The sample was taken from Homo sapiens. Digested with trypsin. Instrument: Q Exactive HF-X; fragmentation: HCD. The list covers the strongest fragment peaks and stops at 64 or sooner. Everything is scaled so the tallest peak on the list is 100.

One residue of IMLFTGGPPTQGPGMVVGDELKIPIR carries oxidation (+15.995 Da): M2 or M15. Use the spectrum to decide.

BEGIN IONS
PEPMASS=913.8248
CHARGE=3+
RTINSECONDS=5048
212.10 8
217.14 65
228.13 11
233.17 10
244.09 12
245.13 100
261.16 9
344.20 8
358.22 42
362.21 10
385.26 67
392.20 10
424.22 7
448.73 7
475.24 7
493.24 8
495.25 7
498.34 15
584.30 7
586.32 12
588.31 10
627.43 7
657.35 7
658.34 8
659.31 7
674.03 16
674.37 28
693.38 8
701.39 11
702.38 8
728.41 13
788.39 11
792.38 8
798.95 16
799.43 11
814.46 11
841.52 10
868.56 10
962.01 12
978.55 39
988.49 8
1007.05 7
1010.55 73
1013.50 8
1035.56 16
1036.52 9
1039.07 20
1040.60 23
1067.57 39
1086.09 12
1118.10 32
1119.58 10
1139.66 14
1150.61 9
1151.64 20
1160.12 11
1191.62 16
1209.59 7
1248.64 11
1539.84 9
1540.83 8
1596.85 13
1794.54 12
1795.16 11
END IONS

Localization to M15 is in line with b2 at 245.13, b3 at 358.22 and y19^2 at 1010.55; localization to M2 is not. It sits on M15: IMLFTGGPPTQGPGM[+15.9949]VVGDELKIPIR.

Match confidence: near certain
Ion assignments: 212.10 [internal GGP] | 217.14 [a2] | 233.17 [internal LF-CO] | 245.13 [b2] | 261.16 [internal LF] | 344.20 [internal LFT-H2O] | 358.22 [b3] | 362.21 [internal LFT] | 385.26 [y3] | 392.20 [internal MLF] | 424.22 [internal PPTQ] | 493.24 [internal MLFT] | 498.34 [y4] | 588.31 [b5-H2O] | 798.95 [y15^2] | 799.43 [b8-H2O] | 868.56 [y7] | 962.01 [y18^2] | 978.55 [y19-CH4SO^2] | 1010.55 [y19^2] | 1039.07 [y20^2] | 1040.60 [y9] | 1067.57 [y21^2] | 1086.09 [y22-CH4SO^2] | 1118.10 [y22^2] | 1139.66 [y10] | 1191.62 [y23^2] | 1539.84 [y14] | 1596.85 [y15]